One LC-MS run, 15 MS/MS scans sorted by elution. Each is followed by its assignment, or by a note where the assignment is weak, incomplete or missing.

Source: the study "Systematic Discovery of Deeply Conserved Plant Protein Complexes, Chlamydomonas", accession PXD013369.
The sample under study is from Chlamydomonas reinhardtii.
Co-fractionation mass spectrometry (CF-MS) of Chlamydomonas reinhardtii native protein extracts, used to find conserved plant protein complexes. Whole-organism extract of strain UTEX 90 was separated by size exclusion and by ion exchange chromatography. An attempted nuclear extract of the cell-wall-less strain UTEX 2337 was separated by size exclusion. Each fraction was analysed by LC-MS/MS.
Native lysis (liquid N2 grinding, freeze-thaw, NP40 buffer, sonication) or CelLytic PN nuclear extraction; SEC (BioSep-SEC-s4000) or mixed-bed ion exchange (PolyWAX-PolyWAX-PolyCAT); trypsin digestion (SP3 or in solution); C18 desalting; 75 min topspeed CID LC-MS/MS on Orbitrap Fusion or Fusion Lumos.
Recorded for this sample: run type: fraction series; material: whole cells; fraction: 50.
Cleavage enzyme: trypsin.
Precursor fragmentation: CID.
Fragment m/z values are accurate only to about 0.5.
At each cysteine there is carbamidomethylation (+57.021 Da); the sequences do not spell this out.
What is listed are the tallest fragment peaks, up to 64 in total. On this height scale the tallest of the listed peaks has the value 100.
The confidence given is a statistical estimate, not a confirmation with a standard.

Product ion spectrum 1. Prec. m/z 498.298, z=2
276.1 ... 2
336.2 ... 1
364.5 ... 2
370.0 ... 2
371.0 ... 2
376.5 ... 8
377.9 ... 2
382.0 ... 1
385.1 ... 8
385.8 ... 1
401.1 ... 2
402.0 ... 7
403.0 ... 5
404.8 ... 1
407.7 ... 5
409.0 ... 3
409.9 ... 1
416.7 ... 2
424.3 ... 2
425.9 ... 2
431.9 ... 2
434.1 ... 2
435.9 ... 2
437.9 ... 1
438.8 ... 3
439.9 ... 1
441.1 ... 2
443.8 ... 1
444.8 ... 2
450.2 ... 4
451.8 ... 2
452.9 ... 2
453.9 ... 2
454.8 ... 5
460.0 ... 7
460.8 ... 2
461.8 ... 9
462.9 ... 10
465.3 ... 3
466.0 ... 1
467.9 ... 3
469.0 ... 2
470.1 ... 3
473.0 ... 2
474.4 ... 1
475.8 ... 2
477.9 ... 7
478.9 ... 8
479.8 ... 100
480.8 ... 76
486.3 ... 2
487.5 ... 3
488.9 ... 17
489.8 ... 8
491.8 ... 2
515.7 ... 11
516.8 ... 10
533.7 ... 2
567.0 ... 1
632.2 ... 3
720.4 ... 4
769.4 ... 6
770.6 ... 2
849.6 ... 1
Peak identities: y2 276.1, y5 632.2, b6 720.4, y6 769.4
Likeliest peptide: LIHKVEEK
Probability: 90%
Chemical formula: C45H78N12O13

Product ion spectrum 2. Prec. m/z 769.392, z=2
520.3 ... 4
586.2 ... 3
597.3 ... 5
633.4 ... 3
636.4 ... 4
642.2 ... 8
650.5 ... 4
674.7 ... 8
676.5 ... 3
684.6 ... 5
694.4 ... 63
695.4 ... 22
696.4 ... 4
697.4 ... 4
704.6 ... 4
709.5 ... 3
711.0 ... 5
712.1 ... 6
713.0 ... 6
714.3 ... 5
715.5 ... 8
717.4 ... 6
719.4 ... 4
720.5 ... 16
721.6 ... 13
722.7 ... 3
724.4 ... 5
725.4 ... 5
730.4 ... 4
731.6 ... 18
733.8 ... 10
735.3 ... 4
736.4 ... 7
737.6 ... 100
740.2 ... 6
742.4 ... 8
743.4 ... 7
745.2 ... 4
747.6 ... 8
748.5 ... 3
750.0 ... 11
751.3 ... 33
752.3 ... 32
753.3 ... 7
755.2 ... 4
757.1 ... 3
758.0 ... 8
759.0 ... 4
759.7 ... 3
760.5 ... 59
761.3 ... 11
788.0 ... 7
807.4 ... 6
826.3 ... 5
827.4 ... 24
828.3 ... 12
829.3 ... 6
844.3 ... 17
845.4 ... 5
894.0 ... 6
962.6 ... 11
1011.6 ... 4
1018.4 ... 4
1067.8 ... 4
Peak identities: b5-NH3 586.2, y6 597.3, y7 694.4, y7 iso1 695.4, b6-NH3 714.3, p-H2O++ 760.5, y8 807.4, b7-H2O 826.3, b7-NH3 827.4, b7-NH3 iso1 828.3, b7 844.3, b7 iso1 845.4
Likeliest peptide: QMSQQQLPPPQAGK
Probability: 60%

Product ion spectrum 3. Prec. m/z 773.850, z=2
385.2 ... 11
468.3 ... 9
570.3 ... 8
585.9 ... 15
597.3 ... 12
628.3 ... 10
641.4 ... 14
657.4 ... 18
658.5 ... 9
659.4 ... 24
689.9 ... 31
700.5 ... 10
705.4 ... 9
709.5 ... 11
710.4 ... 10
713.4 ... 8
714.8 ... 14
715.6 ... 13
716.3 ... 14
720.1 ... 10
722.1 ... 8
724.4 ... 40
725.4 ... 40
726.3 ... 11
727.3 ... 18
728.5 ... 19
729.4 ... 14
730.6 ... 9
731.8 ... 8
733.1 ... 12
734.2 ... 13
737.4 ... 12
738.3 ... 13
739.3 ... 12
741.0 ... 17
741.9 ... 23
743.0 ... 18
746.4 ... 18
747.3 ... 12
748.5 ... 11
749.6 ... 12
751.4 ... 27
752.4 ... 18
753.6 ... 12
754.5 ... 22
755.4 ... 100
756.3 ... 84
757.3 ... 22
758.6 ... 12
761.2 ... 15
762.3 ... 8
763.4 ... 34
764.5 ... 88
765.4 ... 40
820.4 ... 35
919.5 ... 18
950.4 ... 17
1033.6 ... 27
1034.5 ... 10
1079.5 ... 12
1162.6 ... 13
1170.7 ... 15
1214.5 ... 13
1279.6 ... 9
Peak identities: b4 468.3, b5 597.3, y7 751.4, p-H2O++ 764.5, y9 950.4, y10 1079.5, b11 1214.5, y12 1279.6
Likeliest peptide: (-17.03)-QRAEEAQSAMEASR
Probability: 90%
Chemical formula: C60H99N21O25S

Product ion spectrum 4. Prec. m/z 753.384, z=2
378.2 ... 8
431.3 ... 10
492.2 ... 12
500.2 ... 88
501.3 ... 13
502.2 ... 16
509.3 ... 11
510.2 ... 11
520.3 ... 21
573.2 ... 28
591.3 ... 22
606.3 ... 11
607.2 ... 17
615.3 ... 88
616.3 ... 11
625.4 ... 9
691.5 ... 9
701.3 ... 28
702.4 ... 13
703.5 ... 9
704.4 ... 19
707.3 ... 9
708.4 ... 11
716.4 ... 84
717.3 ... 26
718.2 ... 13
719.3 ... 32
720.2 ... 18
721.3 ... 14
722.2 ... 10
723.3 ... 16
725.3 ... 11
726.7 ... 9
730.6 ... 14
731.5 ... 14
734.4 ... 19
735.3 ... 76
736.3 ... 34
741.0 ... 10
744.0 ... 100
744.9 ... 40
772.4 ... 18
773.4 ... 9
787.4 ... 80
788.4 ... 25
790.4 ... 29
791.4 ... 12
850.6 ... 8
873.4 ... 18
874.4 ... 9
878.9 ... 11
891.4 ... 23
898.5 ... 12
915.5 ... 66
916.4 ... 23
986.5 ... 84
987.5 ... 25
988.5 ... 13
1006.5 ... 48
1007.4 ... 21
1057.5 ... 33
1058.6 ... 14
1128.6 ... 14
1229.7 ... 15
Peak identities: b3 378.2, b4-H2O 431.3, a5 492.2, y4 500.2, y4 iso1 501.3, b5-H2O 502.2, b5 520.3, b6-H2O 573.2, b6 591.3, y5 615.3, y5 iso1 616.3, b7-H2O 701.3, y6 716.4, y6 iso1 717.3, b7 719.3, b7 iso1 720.2, p-H2O++ 744.0, b8-H2O 772.4, y7 787.4, y7 iso1 788.4, b8 790.4, b8 iso1 791.4, b9-H2O 873.4, b9 891.4, y8 915.5, y8 iso1 916.4, y9 986.5, y9 iso1 987.5, b10 1006.5, b10 iso1 1007.4, y10 1057.5, y10 iso1 1058.6, y11 1128.6, y12 1229.7
Likeliest peptide: YLTAAAQATDPVER
Probability: 99%
Chemical formula: C65H104N18O23

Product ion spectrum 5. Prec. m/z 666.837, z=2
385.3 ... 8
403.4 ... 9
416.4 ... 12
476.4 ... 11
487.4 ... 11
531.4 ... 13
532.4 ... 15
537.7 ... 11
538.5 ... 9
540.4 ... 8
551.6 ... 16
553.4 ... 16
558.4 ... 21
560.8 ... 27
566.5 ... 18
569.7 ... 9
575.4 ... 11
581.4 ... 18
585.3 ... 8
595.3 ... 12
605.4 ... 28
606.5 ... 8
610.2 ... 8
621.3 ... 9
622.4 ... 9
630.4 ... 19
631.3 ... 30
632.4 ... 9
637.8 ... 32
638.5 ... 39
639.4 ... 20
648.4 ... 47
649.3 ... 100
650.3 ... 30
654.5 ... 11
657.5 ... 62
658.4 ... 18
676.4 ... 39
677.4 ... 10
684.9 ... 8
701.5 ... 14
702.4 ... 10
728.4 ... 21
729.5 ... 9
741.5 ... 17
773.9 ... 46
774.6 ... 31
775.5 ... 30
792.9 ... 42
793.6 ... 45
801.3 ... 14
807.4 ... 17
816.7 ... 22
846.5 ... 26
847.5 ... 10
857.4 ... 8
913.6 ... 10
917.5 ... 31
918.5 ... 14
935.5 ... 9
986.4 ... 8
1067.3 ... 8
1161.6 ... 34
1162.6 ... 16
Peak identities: b5 416.4, y4 476.4, b6 487.4, b7-H2O 540.4, b7 558.4, y5 605.4, y5 iso1 606.5, y13++ 638.5, y6 676.4, y6 iso1 677.4, b9 728.4, b9 iso1 729.5, y7 775.5, y8 846.5, y8 iso1 847.5, b10 857.4, y9 917.5, y9 iso1 918.5, b11 986.4
Likeliest peptide: GADTAAAVAEESLK
Probability: 99%
Chemical formula: C55H93N15O23

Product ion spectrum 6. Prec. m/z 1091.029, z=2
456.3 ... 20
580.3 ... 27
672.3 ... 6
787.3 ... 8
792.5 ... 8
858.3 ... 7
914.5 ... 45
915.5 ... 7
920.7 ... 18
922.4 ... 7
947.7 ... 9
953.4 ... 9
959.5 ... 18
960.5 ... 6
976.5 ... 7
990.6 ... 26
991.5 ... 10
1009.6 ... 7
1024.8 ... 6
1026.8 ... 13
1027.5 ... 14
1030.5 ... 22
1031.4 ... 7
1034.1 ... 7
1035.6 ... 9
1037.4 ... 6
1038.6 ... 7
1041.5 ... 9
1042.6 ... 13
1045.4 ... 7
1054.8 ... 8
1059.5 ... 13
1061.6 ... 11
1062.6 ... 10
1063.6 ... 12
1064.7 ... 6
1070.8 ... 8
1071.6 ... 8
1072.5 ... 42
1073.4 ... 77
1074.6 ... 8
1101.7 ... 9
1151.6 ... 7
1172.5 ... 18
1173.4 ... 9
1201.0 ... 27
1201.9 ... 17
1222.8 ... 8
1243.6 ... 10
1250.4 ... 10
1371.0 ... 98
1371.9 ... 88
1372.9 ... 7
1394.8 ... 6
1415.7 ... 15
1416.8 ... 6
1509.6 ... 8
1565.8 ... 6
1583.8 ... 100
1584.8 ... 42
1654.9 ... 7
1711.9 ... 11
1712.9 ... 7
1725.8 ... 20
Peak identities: y4 456.3, b9-H2O 580.3, y6 672.3, y7 787.3, y17++ 792.5, y8 858.3, y21++ 920.7, y9 959.5, y9 iso1 960.5, b14 1009.6, y24++ 1027.5, y10 1030.5, y10 iso1 1031.4, y11 1101.7, b16 1151.6, y12 1172.5, y12 iso1 1173.4, y13 1243.6, b19 1394.8, y15 1415.7, y15 iso1 1416.8, b20 1509.6, y17-H2O 1565.8, y17 1583.8, y17 iso1 1584.8, y18 1654.9, y19 1711.9, y19 iso1 1712.9, b22 1725.8
Likeliest peptide: GAGGVGAGAPAGDAAAATADTDPALR
Probability: 99%
Chemical formula: C89H145N29O35

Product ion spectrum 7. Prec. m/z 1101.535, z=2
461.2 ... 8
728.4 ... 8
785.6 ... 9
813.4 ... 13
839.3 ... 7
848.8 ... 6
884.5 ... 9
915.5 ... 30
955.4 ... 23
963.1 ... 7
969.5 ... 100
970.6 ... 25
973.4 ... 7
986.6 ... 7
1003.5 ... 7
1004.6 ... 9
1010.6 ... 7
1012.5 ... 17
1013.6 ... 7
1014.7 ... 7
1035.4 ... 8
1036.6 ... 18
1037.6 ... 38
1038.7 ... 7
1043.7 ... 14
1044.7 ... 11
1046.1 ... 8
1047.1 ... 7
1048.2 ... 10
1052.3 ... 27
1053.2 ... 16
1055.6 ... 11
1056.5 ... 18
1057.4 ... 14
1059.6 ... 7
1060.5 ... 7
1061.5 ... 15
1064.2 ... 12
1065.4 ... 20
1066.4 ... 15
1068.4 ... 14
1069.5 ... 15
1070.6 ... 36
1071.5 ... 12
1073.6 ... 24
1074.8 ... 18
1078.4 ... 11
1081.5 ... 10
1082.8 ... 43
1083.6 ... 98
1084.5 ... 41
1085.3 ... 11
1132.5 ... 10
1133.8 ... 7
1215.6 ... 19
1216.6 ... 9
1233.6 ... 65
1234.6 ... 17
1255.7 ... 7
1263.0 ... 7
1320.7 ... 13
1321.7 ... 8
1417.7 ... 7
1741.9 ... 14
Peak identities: y5 461.2, y8 728.4, y9 785.6, y11 969.5, y11 iso1 970.6, b11 1061.5, y12 1070.6, y12 iso1 1071.5, b12 1132.5, b13-H2O 1215.6, b13 1233.6, b13 iso1 1234.6, y14 1255.7, b15 1417.7, b19 1741.9
Likeliest peptide: AAAAALMAEM(+15.99)NATPSGPAVATGGR
Probability: 60%
Lower-ranked matches: AAAAALM(+15.99)AEMNATPSGPAVATGGR (confidence 30%)
Positional isomers that this scan does not fully resolve.

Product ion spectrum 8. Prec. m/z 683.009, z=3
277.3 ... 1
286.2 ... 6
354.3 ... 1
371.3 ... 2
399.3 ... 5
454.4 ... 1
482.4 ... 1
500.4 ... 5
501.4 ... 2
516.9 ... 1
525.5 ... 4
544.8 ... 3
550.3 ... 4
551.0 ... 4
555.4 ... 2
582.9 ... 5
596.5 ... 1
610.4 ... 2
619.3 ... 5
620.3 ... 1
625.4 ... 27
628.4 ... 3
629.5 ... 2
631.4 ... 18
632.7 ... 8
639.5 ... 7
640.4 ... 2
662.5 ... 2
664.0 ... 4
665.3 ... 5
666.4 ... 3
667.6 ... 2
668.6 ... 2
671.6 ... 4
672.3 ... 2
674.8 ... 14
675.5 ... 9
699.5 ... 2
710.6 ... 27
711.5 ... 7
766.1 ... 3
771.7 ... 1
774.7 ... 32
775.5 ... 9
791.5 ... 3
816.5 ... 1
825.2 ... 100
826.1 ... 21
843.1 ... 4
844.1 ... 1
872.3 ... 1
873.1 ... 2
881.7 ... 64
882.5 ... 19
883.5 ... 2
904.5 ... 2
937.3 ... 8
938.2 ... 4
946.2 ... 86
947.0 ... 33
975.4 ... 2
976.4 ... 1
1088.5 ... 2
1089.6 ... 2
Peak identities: b4 399.3, b5 500.4, b5 iso1 501.4, y9++ 525.5, y4 550.3, y10++ 582.9, b6 628.4, b6 iso1 629.5, y17+++ 631.4, y11++ 639.5, y12++ 674.8, y13++ 710.6, y14++ 774.7, y6-NH3 791.5, y15++ 825.2, y16++ 881.7, b18++ or y17-H2O++ 937.3, y17++ 946.2
Likeliest peptide: GVEITQAALDLGAEECSKR
Probability: 99%
Chemical formula: C84H143N25O32S

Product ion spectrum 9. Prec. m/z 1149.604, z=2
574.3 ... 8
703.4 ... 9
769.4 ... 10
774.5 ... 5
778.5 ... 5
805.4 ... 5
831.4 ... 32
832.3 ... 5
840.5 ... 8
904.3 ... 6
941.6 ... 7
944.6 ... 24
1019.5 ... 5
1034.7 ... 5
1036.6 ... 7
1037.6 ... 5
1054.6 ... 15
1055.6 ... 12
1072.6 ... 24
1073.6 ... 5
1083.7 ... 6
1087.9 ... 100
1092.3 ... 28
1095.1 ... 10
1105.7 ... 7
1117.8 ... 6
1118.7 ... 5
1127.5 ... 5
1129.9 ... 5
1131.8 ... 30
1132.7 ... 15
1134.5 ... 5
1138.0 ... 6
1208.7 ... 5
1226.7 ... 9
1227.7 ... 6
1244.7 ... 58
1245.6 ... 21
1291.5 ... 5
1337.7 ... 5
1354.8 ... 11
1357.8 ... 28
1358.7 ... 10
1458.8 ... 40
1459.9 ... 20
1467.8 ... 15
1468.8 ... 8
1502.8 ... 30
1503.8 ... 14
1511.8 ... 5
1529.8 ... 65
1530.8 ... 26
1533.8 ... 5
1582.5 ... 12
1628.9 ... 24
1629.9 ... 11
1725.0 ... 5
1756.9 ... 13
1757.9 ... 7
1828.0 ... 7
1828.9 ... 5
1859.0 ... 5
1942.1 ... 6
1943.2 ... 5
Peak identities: y5 574.3, y6 703.4, b7 769.4, y7 774.5, y8 831.4, y8 iso1 832.3, b8 840.5, b9 941.6, y9 944.6, b10-H2O 1036.6, b10 1054.6, y10 1072.6, y10 iso1 1073.6, y21++ 1092.3, b12-H2O 1208.7, b12 or y12-H2O 1226.7, y12 1244.7, y12 iso1 1245.6, b13-NH3 1337.7, b13 1354.8, y13 1357.8, y13 iso1 1358.7, y14 1458.8, y14 iso1 1459.9, b14 1467.8, b14 iso1 1468.8, y15-H2O 1511.8, y15 1529.8, y15 iso1 1530.8, y16 1628.9, y16 iso1 1629.9, b17 1725.0, y17 1756.9, y17 iso1 1757.9, y18 1828.0, y18 iso1 1828.9, y19 1942.1, y19 iso1 1943.2
Likeliest peptide: DKLNAQVATLTAQLGAEQEAAR
Probability: 99%
Chemical formula: C96H164N30O35

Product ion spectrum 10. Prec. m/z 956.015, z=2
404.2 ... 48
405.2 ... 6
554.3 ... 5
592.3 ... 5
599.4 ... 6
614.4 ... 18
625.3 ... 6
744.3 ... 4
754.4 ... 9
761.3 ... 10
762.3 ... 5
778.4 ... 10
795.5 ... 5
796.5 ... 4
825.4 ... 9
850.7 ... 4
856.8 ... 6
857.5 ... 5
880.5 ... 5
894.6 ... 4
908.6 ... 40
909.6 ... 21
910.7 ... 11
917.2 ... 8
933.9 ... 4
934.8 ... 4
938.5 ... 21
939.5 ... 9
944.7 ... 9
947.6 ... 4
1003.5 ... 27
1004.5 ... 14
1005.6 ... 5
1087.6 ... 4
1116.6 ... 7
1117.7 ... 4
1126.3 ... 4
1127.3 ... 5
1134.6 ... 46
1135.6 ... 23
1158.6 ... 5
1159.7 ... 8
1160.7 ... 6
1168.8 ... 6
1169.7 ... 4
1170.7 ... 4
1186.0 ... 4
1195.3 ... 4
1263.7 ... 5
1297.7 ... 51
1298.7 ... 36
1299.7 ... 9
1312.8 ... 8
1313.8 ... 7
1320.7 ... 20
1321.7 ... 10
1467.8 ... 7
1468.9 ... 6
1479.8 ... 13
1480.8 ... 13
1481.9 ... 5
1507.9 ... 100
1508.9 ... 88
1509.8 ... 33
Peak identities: y3 404.2, y3 iso1 405.2, b5 599.4, y5 614.4, b13++ 754.4, b7-NH3 778.4, b7 795.5, a8 880.5, b8 908.6, b8 iso1 909.6, y8 1003.5, y8 iso1 1004.5, b9 1005.6, y9 1116.6, y9 iso1 1117.7, b10 1168.8, b10 iso1 1169.7, b11 1297.7, b11 iso1 1298.7, y11 1312.8, y11 iso1 1313.8, a13 1479.8, b13 1507.9, b13 iso1 1508.9
Likeliest peptide: RLPTMPVLPYEPIPCK
Probability: 90%
Chemical formula: C88H143N21O22S2

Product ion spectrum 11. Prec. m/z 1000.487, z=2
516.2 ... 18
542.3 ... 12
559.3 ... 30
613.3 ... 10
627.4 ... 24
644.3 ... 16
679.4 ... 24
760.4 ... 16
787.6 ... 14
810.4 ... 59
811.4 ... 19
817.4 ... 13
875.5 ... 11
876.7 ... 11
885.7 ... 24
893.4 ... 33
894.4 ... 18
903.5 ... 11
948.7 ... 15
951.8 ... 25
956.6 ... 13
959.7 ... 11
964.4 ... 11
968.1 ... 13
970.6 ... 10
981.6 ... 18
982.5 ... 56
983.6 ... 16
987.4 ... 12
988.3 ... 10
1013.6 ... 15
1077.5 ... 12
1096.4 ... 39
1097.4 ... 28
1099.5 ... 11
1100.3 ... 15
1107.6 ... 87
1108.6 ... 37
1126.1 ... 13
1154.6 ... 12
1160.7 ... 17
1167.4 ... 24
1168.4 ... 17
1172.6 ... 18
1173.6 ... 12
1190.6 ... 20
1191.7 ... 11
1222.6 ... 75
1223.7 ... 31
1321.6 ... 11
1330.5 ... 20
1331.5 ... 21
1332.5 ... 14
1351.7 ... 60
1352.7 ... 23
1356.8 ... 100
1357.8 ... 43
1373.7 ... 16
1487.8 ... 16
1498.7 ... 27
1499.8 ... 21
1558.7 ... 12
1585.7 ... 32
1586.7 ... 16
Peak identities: y4 516.2, y5 679.4, b7-H2O 760.4, y6 810.4, y6 iso1 811.4, b8-H2O 875.5, y15++ 885.7, b8 893.4, b8 iso1 894.4, y9 1107.6, y9 iso1 1108.6, b11-H2O 1172.6, b11-H2O iso1 1173.6, b11 1190.6, b11 iso1 1191.7, y10 1222.6, y10 iso1 1223.7, b12 1321.6, y11 1351.7, y11 iso1 1352.7, y12 1498.7, y12 iso1 1499.8, y13 1585.7, y13 iso1 1586.7
Likeliest peptide: ETLASFEDPTVMYQLQK
Probability: 99%
Chemical formula: C89H138N20O30S

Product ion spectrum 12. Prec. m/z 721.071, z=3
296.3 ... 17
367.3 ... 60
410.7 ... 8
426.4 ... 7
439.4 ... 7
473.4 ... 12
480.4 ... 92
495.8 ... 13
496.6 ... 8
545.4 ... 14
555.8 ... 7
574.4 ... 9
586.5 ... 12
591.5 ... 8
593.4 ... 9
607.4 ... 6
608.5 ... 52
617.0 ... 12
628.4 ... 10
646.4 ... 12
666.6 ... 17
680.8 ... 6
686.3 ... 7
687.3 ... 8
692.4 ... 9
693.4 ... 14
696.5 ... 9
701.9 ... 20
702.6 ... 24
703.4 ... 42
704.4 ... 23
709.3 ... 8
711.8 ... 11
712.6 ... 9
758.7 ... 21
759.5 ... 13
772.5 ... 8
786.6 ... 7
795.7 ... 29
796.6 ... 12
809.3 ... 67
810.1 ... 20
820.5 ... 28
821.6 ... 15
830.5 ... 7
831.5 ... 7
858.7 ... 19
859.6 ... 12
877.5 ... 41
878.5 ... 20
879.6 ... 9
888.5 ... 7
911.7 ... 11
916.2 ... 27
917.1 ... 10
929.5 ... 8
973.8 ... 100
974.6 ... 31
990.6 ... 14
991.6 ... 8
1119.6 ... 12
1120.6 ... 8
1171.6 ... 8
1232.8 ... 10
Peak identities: y7++ 410.7, y8++ 439.4, y4 473.4, y9++ 495.8, b5 545.4, y5 or b11++ 586.5, y11++ 617.0, b6-H2O 628.4, b6 646.4, y12++ 666.6, y19+++ 692.4, y13++ 701.9, y14++ 758.7, y15++ 809.3, y7 820.5, y7 iso1 821.6, b8 830.5, y16++ 858.7, y8 877.5, y8 iso1 878.5, y17++ 916.2, b9 929.5, y18++ 973.8, y9 990.6, y9 iso1 991.6, y10 1119.6, y10 iso1 1120.6, b11 1171.6, y11 1232.8
Likeliest peptide: SKDDVTIAVLELGPHLLQGR
Probability: 99%
Chemical formula: C95H161N27O30

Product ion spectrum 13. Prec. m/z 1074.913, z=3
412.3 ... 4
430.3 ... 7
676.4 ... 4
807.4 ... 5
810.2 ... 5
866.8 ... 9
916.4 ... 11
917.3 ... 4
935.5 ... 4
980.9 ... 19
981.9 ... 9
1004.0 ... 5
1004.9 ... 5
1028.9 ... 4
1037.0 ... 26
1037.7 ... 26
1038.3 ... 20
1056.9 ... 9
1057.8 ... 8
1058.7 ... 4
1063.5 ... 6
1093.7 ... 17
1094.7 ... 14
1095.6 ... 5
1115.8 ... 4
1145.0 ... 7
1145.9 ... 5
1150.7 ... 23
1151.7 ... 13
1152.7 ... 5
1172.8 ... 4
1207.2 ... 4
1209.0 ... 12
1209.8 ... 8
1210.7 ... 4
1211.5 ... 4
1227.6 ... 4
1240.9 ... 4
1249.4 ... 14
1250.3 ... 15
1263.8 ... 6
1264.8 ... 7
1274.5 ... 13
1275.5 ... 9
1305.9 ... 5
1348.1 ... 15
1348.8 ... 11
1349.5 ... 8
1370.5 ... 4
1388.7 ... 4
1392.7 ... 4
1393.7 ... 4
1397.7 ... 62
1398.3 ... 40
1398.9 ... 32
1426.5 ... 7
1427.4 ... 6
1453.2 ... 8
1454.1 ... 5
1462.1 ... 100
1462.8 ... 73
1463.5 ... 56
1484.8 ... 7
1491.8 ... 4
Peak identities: y4-H2O 412.3, y4 430.3, y6 676.4, y7 807.4, b16++ 810.2, b17++ 866.8, b18++ 916.4, y8 935.5, b19++ 980.9, b20++ 1037.0, y10 1093.7, y10 iso1 1094.7, b11 1115.8, y11 1150.7, y11 iso1 1151.7, b24++ 1209.0, y12 1263.8, b25++ 1274.5, b26++ 1348.1, y13 1392.7, y13 iso1 1393.7, b27++ 1397.7, b28-H2O++ or b28-NH3++ 1453.2, b28++ 1462.1, y14 1491.8
Likeliest peptide: KVHPSPLTIAAPATYAIVEIGGTQMFVEPGK
Probability: 90%
Chemical formula: C148H236N36O42S

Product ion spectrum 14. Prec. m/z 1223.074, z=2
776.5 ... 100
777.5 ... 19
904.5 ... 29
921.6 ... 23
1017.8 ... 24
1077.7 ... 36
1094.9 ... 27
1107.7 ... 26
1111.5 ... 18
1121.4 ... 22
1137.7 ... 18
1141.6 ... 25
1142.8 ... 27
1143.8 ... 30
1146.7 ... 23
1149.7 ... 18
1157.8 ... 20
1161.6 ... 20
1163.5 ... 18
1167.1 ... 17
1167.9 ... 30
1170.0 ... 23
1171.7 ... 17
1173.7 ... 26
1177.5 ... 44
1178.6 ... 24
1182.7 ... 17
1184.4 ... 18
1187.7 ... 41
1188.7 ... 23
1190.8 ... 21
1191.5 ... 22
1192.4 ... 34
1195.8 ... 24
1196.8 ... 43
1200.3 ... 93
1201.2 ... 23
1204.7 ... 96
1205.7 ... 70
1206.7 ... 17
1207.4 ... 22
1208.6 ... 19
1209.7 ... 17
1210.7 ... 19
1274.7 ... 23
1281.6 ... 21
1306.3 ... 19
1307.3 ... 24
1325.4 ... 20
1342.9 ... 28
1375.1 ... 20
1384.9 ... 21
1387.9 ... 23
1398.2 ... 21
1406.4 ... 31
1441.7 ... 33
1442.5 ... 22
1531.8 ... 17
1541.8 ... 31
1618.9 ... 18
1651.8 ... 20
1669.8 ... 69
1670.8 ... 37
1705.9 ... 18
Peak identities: y6 776.5, y6 iso1 777.5, y7 904.5, y8 1017.8, y9 1146.7, b10 1171.7, b11-H2O 1210.7, y11 1274.7, b12-H2O 1281.6, y13 1531.8, b14 1541.8, y14 1618.9, b15-H2O 1651.8, b15 1669.8, b15 iso1 1670.8, y15 1705.9
Likeliest peptide: LCATFFSSEQGAELQPFIDER
Probability: 90%
Chemical formula: C108H161N27O36S

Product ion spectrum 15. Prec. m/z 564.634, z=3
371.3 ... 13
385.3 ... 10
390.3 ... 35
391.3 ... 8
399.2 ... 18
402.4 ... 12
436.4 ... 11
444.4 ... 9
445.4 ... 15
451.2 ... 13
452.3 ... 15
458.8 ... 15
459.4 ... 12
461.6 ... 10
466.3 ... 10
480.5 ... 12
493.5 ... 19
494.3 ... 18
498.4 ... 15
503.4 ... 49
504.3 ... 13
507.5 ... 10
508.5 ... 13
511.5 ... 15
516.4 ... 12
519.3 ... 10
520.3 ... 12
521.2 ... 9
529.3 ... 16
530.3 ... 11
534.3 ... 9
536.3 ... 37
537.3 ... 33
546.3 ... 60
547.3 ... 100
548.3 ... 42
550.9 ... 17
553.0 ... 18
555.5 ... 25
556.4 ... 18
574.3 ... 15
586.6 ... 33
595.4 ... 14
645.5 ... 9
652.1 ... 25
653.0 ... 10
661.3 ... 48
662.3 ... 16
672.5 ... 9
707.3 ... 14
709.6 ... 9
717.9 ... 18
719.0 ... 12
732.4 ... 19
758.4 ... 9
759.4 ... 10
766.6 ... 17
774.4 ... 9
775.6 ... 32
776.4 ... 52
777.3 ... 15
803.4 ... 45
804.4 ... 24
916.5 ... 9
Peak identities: y3 390.3, y3 iso1 391.3, b8++ 402.4, y8++ 445.4, b9++ 458.8, y4 503.4, y4 iso1 504.3, y10++ or b10++ 516.4, y5 574.3, b12-H2O++ 586.6, b12++ 595.4, b13++ 652.1, y6 or b6 661.3, b7 732.4, y7-H2O 758.4, y7-NH3 759.4, y14++ 775.6, y7 776.4, y7 iso1 777.3, b8 803.4, b8 iso1 804.4, b9 916.5
Likeliest peptide: AALELYAALDSALDQK
Probability: 99%
Chemical formula: C75H122N18O26